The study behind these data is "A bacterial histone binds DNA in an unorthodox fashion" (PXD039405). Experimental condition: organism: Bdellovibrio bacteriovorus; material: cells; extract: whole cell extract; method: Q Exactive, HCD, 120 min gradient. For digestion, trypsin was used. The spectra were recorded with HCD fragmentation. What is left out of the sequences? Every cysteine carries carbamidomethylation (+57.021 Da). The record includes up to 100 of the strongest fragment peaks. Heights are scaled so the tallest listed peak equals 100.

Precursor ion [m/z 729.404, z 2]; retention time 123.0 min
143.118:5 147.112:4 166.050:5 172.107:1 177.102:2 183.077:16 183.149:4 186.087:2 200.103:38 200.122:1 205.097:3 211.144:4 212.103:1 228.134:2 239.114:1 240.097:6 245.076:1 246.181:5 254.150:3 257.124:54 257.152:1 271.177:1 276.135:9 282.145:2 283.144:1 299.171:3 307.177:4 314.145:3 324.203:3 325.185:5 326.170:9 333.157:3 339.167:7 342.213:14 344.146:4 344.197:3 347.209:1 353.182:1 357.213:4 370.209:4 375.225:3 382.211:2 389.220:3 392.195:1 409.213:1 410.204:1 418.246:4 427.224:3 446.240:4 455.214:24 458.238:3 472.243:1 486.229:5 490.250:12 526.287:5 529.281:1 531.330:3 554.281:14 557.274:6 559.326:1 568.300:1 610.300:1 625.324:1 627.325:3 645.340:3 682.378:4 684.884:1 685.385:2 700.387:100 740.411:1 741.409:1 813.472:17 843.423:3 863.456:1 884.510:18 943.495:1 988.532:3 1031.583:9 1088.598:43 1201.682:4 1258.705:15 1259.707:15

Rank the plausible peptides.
{"AQGIGFAIPIDEVK": "99%"}

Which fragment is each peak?
147.112 y1 | 172.107 a2 | 177.102 int GF-CO | 183.077 b2-NH3 | 183.149 int IP-CO | 186.087 int QG | 200.103 b2 | 205.097 int GF | 211.144 int IP | 228.134 int GIG | 239.114 b3-H2O | 240.097 b3-NH3 | 245.076 int DE | 246.181 y2 | 257.124 b3 | 276.135 int GFA | 299.171 int QGI | 326.170 int PID | 342.213 a4 | 344.146 int DEV | 353.182 b4-NH3 | 357.213 y3-H2O | 370.209 b4 | 375.225 y3 | 389.220 int IGFA | 410.204 b5-NH3 | 455.214 int PIDE | 472.243 y4-H2O | 490.250 y4 | 554.281 int PIDEV | 557.274 b6-NH3 | 627.325 b7-H2O | 645.340 b7 | 682.378 y6-H2O | 684.884 y13-H2O 2+ | 685.385 y13-H2O 2+ M+1 | 700.387 y6 | 740.411 b8-H2O | 813.472 y7 | 884.510 y8 | 1031.583 y9 | 1088.598 y10 | 1201.682 y11 | 1258.705 y12 | 1259.707 y12 M+1

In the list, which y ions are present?
y1, y2, y3, y4, y6, y7, y8, y9, y10, y11 and y12.

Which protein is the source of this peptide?
Probable periplasmic serine endoprotease DegP-like (AZI86_00980, A0A150WMP1, Bdellovibrio bacteriovorus), residues 249 to 262 (other genes whose proteins hold it: 3).